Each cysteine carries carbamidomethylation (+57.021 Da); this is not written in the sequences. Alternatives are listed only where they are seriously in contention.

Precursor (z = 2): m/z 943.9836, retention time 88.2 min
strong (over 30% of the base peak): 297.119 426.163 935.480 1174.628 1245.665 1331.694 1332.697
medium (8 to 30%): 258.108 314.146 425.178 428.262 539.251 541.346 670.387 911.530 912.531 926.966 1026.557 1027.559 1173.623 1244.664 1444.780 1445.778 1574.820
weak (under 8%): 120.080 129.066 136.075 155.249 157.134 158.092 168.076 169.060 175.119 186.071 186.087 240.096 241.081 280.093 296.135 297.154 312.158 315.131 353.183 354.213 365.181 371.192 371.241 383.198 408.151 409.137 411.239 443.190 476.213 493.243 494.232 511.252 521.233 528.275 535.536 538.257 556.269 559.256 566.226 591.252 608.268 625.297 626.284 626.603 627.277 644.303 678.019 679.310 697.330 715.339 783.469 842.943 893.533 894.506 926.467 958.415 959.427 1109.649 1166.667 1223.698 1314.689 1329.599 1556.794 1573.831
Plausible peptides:
* QGQELSAFDQLELGPVR (prob. 99%)
Mods: none; Chemical formula: C82H131N23O28; Error: -0.4 ppm; Explained intensity: 47%; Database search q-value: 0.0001; Source protein: Mitochondrial adenine nucleotide transporter BTL3 (KIW84_054018, A0A9D4WUH5); Residues: 323-339; Measured neutral mass: 1885.953 Da; Order taken from the database: Q1-G2, P15-V16
Fragment ions: 120.080 -> F immonium, 158.092 -> a2+, 168.076 -> b2-H2O+, 169.060 -> b2-NH3+, 175.119 -> y1+, 186.087 -> b2+, 240.096 -> internal QE-H2O, 258.108 -> internal QE, 296.135 -> b3-H2O+, 297.119 -> b3-NH3+, 314.146 -> b3+, 315.131 -> internal GQE, 353.183 -> internal QEL-H2O, 354.213 -> y3-NH3+, 371.192 -> internal QEL, 371.241 -> y3+, 411.239 -> y4-NH3+, 425.178 -> b4-H2O+, 426.163 -> b4-NH3+, 428.262 -> y4+, 443.190 -> b4+, 528.275 -> a5+, 538.257 -> b5-H2O+, 539.251 -> b5-NH3+, 541.346 -> y5+, 556.269 -> b5+, 625.297 -> b6-H2O+, 626.284 -> b6-NH3+, 670.387 -> y6+, 783.469 -> y7+, 894.506 -> y8-NH3+, 911.530 -> y8+, 912.531 -> y8+ 13C, 1026.557 -> y9+, 1173.623 -> y10+, 1244.664 -> y11+, 1329.599 -> b12-NH3+, 1331.694 -> y12+, 1444.780 -> y13+, 1556.794 -> y14-NH3+, 1573.831 -> y14+

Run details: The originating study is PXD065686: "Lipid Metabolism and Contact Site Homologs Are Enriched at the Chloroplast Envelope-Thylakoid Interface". The origin of the sample is Lathyrus oleraceus. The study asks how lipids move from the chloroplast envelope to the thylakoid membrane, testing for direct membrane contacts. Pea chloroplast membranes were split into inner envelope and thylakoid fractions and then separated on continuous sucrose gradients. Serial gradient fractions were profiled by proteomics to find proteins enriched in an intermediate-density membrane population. The sample: material: chloroplast membrane fraction; extract: sucrose gradient membrane fraction, in-gel tryptic digest. Digestion protease: trypsin. Instrument = Orbitrap Eclipse.